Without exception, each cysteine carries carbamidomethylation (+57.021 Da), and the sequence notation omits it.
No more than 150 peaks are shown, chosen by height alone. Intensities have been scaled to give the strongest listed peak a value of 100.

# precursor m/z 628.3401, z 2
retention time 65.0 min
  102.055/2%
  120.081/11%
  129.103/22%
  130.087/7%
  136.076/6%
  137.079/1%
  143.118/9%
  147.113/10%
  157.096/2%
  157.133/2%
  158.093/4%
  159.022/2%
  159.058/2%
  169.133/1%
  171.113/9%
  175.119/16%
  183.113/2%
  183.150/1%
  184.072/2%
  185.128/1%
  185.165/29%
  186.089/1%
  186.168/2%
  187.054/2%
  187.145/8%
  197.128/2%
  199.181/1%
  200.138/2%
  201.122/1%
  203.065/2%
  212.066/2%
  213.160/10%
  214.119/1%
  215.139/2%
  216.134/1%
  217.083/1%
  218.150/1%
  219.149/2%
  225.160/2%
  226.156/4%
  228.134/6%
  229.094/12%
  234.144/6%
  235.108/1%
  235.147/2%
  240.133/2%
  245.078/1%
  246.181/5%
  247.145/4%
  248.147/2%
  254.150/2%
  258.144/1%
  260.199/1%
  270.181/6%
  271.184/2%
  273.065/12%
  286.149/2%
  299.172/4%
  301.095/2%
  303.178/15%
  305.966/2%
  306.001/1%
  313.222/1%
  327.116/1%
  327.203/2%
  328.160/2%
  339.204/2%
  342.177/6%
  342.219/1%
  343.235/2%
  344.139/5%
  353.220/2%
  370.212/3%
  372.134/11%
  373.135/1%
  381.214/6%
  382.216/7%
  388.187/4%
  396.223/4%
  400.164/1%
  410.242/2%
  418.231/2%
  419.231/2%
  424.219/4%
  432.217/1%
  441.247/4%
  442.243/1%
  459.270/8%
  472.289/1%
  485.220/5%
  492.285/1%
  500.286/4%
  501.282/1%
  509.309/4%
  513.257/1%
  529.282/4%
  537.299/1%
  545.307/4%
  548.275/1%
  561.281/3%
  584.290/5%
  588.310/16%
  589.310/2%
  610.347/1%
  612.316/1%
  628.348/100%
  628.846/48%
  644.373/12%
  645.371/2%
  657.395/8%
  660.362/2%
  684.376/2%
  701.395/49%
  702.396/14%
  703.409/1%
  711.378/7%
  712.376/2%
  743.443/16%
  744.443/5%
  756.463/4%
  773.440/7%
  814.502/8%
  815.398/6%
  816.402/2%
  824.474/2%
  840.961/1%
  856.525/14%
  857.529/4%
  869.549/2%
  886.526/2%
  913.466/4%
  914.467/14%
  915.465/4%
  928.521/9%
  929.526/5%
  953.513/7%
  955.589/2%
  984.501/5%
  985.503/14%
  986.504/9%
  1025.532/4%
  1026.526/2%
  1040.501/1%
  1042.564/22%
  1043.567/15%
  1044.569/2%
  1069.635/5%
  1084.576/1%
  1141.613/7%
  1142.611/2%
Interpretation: VNNINIGEVQR
Confidence: confident, 98%
Modified residues: none
Chemical formula: C52H90N18O18
Calculated monoisotopic mass: 1254.6680 Da
Intensity explained: 23%
Bond coverage: 7 of 10
Organism: Clostridioides difficile
Neutral mass: 1254.666 Da
Assigned peaks:
m/z 175.119: y1
m/z 303.178: y2
m/z 588.310: y5
m/z 701.395: y6
m/z 928.521: y8
m/z 1042.564: y9
m/z 214.119: b2
m/z 328.160: b3
m/z 441.247: b4
m/z 953.513: b9
m/z 158.093: y1-NH3
m/z 286.149: y2-NH3
m/z 1025.532: y9-NH3
m/z 424.219: b4-NH3
m/z 342.177: internal-NNI
m/z 102.055: immonium E
m/z 589.310: y5 iso1
m/z 702.396: y6 iso1
m/z 929.526: y8 iso1
m/z 1043.567: y9 iso1
m/z 1044.569: y9 iso2

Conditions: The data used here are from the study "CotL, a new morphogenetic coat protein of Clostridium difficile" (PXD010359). Derived from Clostridioides difficile 630. The study characterises CotL, a spore coat protein of Clostridioides difficile needed for assembly of the spore coat and exosporium. Shotgun proteomics of purified spores was used to identify spore proteins. Only one run, from strain 630 spores, is deposited here. Sample conditions: strain: 630; material: spores; extract: total spore proteins, urea 8 M. Digestion of the proteins employed trypsin. Setup: Q Exactive HF, HCD.